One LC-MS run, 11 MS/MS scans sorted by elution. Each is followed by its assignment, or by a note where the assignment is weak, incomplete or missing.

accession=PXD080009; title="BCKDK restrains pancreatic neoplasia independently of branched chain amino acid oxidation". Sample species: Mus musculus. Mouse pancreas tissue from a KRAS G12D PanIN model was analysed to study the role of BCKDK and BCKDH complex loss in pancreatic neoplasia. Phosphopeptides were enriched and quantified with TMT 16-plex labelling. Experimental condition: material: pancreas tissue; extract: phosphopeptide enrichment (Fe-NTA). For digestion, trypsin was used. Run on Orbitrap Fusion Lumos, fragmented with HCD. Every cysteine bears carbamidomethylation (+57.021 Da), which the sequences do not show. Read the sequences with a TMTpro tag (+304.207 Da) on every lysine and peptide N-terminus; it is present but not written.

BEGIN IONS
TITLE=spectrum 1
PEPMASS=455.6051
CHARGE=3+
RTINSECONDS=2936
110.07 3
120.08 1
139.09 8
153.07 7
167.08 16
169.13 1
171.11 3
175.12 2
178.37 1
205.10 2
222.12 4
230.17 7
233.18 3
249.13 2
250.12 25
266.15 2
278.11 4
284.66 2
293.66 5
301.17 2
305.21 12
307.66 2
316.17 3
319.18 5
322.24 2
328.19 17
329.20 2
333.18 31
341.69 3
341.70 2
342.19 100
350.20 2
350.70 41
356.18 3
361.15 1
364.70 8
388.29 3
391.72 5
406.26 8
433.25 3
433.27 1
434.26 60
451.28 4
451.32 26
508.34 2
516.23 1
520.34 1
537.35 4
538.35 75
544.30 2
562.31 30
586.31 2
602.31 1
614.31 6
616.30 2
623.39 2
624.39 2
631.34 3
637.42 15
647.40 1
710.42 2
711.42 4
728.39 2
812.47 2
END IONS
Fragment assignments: y1 +K (451.32), y2 +S (538.35), y3 +V (637.42), b1 +E (434.26), b2 +Q (562.31), b3 +S[-18.0106] (631.34), b4 +P (728.39), y2-H2O (520.34), b2-H2O (544.30), b3-NH3 (614.31), a1 (406.26), S[-18.0106]PV internal (266.15), cleaved tag (305.21)
Potential peptides:
1) EQS[-18.0106]PVSK, probability 90%
Monoisotopic mass: 1363.7957 Da; Mass error: -1.6 ppm; Explained intensity: 40%

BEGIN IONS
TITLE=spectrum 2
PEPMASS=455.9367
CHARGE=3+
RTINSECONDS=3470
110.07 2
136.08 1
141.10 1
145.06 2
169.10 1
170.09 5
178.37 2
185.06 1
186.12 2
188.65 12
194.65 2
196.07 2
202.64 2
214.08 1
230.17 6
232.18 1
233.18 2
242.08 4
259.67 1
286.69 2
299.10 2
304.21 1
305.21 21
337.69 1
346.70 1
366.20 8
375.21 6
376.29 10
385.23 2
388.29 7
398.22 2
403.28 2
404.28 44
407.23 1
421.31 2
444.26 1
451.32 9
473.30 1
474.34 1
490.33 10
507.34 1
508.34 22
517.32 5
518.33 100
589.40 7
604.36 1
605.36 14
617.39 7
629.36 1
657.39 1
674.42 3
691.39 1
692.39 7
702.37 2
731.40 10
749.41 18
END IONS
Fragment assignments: y1 +K (451.32), y2 +G (508.34), y3 +D[-18.0106] (605.36), y4 +S (692.39), y4++ (346.70), y5 +G (749.41), y5++ (375.21), b1 +V (404.28), b2 +N (518.33), b3 +V (617.39), b4 +G (674.42), y4-H2O++ (337.69), y5-H2O (731.40), y5-H2O++ (366.20), b4-NH3 (657.39), a1 (376.29), a2 (490.33), a3 (589.40), GS internal (145.06), SD[-18.0106] internal (185.06), GSD[-18.0106] internal (242.08), GSD[-18.0106]G internal (299.10), cleaved tag (305.21)
Potential peptides:
1) VNVGSD[-18.0106]GK, probability 60%
2) VNVGS[-18.0106]DGK, probability 30%

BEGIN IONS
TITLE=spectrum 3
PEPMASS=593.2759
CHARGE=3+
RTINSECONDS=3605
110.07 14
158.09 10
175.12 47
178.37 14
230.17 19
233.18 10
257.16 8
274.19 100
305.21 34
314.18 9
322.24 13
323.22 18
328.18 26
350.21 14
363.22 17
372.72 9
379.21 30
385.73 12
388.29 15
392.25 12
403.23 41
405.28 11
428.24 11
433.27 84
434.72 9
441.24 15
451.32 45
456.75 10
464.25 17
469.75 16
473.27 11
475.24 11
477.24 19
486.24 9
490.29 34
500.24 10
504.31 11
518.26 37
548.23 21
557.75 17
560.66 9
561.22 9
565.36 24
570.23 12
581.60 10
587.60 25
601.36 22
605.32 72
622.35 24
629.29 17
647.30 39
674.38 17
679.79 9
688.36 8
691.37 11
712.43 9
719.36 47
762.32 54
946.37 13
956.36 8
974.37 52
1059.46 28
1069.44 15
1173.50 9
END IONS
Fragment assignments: y1 +R (175.12), y2 +V (274.19), y3 +E (403.23), y4 +D (518.26), y5 +E (647.30), y6 +D (762.32), y8 +S[-18.0106]D (946.37), y9 +I (1059.46), y10 +N (1173.50), b1 +Q (433.27), b2 +G (490.29), b3 +D (605.32), b4 +N (719.36), y1-NH3 (158.09), y2-NH3 (257.16), y5-H2O (629.29), b2-NH3 (473.27), a1 (405.28), a4 (691.37), prec-NH3+++ (587.60), cleaved tag (305.21)
Potential peptides:
1) QGDNIS[-18.0106]DDEDEVR, probability 80%
2) QGDNISD[-18.0106]DEDEVR, probability 10%

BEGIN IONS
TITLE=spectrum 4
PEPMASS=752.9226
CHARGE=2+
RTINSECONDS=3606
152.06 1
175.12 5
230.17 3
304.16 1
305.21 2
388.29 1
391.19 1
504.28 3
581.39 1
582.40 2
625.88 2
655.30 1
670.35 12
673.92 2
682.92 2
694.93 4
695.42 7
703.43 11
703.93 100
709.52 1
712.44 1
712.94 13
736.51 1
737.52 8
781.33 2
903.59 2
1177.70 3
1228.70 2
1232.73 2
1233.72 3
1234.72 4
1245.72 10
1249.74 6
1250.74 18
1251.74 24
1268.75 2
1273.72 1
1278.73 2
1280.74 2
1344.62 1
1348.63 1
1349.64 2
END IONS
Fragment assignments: y1 +R (175.12), y2 +E (304.16), y3 +S (391.19), y4 +L (504.28), b1 +K (737.52), y6-H3PO4 (670.35), b3-H3PO4 (903.59), a1 (709.52), prec-H3PO4++ (703.93), cleaved tag (305.21)
Potential peptides:
1) KPS[+79.9663]LSER, probability 85%
Monoisotopic mass: 1503.8307 Da; Mass error: -0.1 ppm; Explained intensity: 49%

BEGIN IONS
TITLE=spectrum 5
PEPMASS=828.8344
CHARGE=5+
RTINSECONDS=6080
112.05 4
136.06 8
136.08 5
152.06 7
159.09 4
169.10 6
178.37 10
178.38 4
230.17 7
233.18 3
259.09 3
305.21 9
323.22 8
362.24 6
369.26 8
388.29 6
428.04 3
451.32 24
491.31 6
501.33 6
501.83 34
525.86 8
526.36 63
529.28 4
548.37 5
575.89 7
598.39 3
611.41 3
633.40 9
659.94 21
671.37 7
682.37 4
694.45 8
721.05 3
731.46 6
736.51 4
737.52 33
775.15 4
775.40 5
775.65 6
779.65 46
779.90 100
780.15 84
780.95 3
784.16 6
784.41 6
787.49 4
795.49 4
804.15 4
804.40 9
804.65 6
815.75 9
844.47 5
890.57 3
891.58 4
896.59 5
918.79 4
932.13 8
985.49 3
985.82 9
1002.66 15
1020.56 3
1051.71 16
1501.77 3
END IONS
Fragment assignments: y1 +K (451.32), y4 +PAK (1051.71), y4++ (526.36), y5++ +V (575.89), y6++ +A (611.41), y7++ +P (659.94), b1 +K (737.52), b1++ (369.26), b4 +PPA (1002.66), b4++ (501.83), b10++ (844.47), y8-H3PO4++ (694.45), y9-H3PO4++ (787.49), b7-H3PO4++ (633.40), b9-H3PO4++ (731.46), b10-H3PO4++ (795.49), imm(W) (159.09), cleaved tag (305.21)
Potential peptides:
1) KPPAPPS[+79.9663]PVQSQS[+79.9663]PSTNWS[+79.9663]PAVPAKK, probability 60%
2) KPPAPPS[+79.9663]PVQSQSPS[+79.9663]TNWS[+79.9663]PAVPAKK, probability 15%
3) KPPAPPS[+79.9663]PVQS[+79.9663]QSPSTNWS[+79.9663]PAVPAKK, probability 10%
4) KPPAPPS[+79.9663]PVQSQSPST[+79.9663]NWS[+79.9663]PAVPAKK, probability 5%

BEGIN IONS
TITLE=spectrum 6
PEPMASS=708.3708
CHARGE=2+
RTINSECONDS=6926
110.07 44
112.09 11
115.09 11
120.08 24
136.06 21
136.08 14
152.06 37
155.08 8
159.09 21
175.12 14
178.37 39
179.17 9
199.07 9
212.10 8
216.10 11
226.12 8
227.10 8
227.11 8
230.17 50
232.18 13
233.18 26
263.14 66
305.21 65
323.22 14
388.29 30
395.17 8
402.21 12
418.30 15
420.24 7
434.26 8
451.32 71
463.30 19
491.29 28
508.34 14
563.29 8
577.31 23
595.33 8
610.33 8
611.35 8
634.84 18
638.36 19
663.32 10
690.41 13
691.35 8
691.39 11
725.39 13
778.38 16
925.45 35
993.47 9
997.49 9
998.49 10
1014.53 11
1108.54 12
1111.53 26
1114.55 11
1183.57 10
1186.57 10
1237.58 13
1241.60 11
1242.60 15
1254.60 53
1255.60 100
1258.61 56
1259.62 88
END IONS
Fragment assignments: y2 +PF (263.14), y5 +GSR (563.29), y6 +Q (691.35), y7 +S (778.38), y8 +F (925.45), b1 +W (491.29), b2 +F (638.36), b3 +S (725.39), b7++ (577.31), y3-NH3 (402.21), a1 (463.30), imm(R-NH3) (112.09), imm(F) (120.08), imm(W) (159.09), cleaved tag (305.21)
Potential peptides:
1) WFSQGSRPF, probability 99%
Monoisotopic mass: 1414.7318 Da; Mass error: -3.4 ppm; Explained intensity: 26%

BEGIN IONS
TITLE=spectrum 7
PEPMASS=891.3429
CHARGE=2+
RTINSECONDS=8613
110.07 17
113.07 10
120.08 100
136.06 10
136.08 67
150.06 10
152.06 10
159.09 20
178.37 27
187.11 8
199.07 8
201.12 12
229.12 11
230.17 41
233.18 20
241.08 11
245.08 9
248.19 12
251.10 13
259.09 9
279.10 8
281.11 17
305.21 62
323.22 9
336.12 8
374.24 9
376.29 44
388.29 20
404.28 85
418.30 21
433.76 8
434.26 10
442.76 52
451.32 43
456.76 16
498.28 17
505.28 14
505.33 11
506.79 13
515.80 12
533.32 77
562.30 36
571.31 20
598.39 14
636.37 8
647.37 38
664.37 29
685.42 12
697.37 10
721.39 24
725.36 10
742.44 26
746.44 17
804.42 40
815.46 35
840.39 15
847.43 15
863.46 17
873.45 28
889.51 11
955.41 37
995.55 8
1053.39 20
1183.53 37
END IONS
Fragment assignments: y1 +M (150.06), b6 (1053.39), b2-H3PO4 (505.28), b3-H3PO4 (562.30), b4-H3PO4 (725.36), b5-H3PO4 (840.39), b6-H3PO4 (955.41), b8-H3PO4 (1183.53), imm(Y) (136.08), cleaved tag (305.21)
Potential peptides:
1) S[+79.9663]MGYDDLDYGMM, probability 99%
Monoisotopic mass: 1780.6720 Da; Mass error: -0.4 ppm; Explained intensity: 21%

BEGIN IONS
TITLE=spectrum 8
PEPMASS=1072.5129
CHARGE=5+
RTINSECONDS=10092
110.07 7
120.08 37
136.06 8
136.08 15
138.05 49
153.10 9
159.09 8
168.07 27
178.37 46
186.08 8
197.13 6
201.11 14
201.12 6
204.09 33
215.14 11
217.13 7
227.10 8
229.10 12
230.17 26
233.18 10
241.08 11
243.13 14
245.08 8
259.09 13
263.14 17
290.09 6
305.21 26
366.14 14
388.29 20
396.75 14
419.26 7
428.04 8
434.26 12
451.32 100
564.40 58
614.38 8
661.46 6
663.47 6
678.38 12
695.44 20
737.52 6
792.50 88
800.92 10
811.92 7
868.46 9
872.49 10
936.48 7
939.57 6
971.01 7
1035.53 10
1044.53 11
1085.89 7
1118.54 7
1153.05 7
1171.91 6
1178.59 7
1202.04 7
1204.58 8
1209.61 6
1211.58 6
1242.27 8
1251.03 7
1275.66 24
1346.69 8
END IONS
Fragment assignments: y1 +K (451.32), y2 +L (564.40), y3 +M (695.44), y4 +P (792.50), y4++ (396.75), y5 +F (939.57), b1 +N (419.26), b12-H3PO4++ (971.01), imm(F) (120.08), cleaved tag (305.21)
Potential peptides:
1) NASTS[+79.9663]FQELEDKKELS[+79.9663]EES[+79.9663]EDEELQLEEFPMLK, probability 50%
2) NAS[+79.9663]TSFQELEDKKELS[+79.9663]EES[+79.9663]EDEELQLEEFPMLK, probability 5%
3) NAS[+79.9663]TS[+79.9663]FQELEDKKELS[+79.9663]EESEDEELQLEEFPMLK, probability 5%
4) NAS[+79.9663]T[+79.9663]S[+79.9663]FQELEDKKELSEESEDEELQLEEFPMLK, probability 5%

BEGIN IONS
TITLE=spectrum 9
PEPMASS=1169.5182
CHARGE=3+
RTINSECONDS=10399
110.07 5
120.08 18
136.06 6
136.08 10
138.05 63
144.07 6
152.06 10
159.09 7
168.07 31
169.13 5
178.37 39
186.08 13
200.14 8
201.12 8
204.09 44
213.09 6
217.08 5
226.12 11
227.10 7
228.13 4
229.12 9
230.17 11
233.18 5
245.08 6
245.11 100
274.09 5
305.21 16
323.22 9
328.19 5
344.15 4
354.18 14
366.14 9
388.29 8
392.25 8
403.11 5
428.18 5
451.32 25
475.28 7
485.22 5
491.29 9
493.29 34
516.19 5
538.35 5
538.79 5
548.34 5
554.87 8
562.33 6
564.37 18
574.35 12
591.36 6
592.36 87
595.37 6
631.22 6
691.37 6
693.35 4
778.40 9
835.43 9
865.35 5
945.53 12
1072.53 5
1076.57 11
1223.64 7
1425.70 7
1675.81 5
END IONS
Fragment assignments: y2 +PE (245.11), b1 +S (392.25), b2 +T (493.29), b3 +V (592.36), b6 +PQQ (945.53), b7 +M (1076.57), b8 +F (1223.64), b10 +SD (1425.70), y2-H2O (227.10), b2-H2O (475.28), b3-H2O (574.35), a3 (564.37), DLV internal (328.19), DDL internal (344.15), PQQ internal (354.18), DGDD internal (403.11), PQQM internal (485.22), imm(F) (120.08), cleaved tag (305.21)
Potential peptides:
1) STVPQQMFSDAGS[+79.9663]GDDALDGDDDLVIDIPE, probability 80%
2) STVPQQMFS[+79.9663]DAGSGDDALDGDDDLVIDIPE, probability 10%

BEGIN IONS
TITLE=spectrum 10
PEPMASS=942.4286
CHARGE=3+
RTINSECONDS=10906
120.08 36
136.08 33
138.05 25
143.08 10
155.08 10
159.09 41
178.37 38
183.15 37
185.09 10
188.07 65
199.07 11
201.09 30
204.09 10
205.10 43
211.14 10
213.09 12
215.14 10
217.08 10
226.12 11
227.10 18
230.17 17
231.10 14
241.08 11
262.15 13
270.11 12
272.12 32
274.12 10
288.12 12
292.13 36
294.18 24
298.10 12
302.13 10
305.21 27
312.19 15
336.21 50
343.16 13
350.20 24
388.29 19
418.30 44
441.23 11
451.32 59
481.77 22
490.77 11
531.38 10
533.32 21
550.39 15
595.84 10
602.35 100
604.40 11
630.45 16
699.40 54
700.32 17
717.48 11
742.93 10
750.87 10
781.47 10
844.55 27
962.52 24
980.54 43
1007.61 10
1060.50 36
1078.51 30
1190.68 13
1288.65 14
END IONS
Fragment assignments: y1 +W (205.10), y2 +S (292.13), b1 +L (418.30), b2 +D (533.32), b3 +S[+79.9663] (700.32), b7 (1078.51), b9 +PI (1288.65), y2-H2O (274.12), b3-H3PO4 (602.35), b4-H3PO4 (699.40), b7-H3PO4 (980.54), b7-H2O (1060.50), b9-H3PO4 (1190.68), EAS-H2O internal (270.11), EAA internal (272.12), EAS internal (288.12), PIT-H2O internal (294.18), TEA internal (302.13), PIT internal (312.19), AAEA internal (343.16), PITE internal (441.23), imm(W) (159.09), cleaved tag (305.21)
Potential peptides:
1) LDS[+79.9663]PPPSPITEASEAAEAAEADSW, probability 90%
Monoisotopic mass: 2824.2653 Da; Mass error: -0.5 ppm; Explained intensity: 45%

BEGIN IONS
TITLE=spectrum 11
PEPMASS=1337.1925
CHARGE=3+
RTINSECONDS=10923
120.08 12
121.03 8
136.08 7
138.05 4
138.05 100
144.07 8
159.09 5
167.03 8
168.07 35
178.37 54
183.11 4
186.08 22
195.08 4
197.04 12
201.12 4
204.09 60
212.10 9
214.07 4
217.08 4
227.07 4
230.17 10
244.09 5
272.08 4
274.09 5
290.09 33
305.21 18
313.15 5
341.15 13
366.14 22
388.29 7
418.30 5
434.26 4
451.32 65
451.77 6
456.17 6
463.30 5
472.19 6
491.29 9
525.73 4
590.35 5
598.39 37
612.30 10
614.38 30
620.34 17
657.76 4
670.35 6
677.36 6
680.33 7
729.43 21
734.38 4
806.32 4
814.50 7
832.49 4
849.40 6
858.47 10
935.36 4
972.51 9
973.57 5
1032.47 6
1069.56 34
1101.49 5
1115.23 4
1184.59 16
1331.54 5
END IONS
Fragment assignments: y1 +K (451.32), y2 +F (598.39), y3 +M (729.43), y4 +E (858.47), y5 +N (972.51), y6 +P (1069.56), y7 +D (1184.59), b1 +W (491.29), b2 +E (620.34), b3 +G (677.36), b4 +G (734.38), b5 +D (849.40), b7-H2O (1032.47), a1 (463.30), EGG internal (244.09), PNE internal (341.15), DPNE internal (456.17), PNEM internal (472.19), imm(F) (120.08), imm(Y) (136.08), imm(W) (159.09), cleaved tag (305.21)
Potential peptides:
1) WEGGDSNS[+79.9663]DDY[+79.9663]DLESDMSN[+0.9840]GWDPNEMFK, probability 35%
2) WEGGDS[+79.9663]NS[+79.9663]DDYDLESDMSNGWDPNEMFK as its M+1 isotope, probability 15%
3) WEGGDS[+79.9663]NSDDYDLESDMS[+79.9663]NGWDPNEMFK as its M+1 isotope, probability 10%
4) WEGGDS[+79.9663]NSDDYDLES[+79.9663]DMSNGWDPNEMFK as its M+1 isotope, probability 10%